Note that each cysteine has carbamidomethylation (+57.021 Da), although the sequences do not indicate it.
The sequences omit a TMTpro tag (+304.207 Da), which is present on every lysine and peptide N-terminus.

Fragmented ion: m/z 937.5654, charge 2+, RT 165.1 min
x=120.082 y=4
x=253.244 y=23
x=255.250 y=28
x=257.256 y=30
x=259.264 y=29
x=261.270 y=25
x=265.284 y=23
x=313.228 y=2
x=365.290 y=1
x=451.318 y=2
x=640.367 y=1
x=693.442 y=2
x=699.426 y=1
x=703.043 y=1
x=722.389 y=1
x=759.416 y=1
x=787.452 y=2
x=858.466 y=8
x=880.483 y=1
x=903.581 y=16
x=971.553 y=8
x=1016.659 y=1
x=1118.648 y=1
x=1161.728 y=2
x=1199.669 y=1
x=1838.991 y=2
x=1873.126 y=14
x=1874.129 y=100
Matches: {"TFSFAIPLIEK": "90%"}
Mods: only the fixed ones | Calculated mass: 1873.1210 Da | Backbone bonds with an ion: 5 of 10 | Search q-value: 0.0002 | Measured neutral mass: 1873.116 Da | Order taken from the database: T1-S3, F4-A5, P7-L8, I9-E10
Marked peaks:
  451.318 y1
  693.442 y3
  903.581 y5
  1016.659 y6
  640.367 b3
  858.466 b5
  971.553 b6
  1874.129 precursor
  120.082 immonium F

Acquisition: Sample species: Cricetulus griseus. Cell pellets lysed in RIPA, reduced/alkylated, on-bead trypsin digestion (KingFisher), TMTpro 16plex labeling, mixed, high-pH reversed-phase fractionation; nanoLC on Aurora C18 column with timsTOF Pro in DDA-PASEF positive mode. Proteins were subjected to digestion with trypsin. The instrument in this experiment was timsTOF Pro.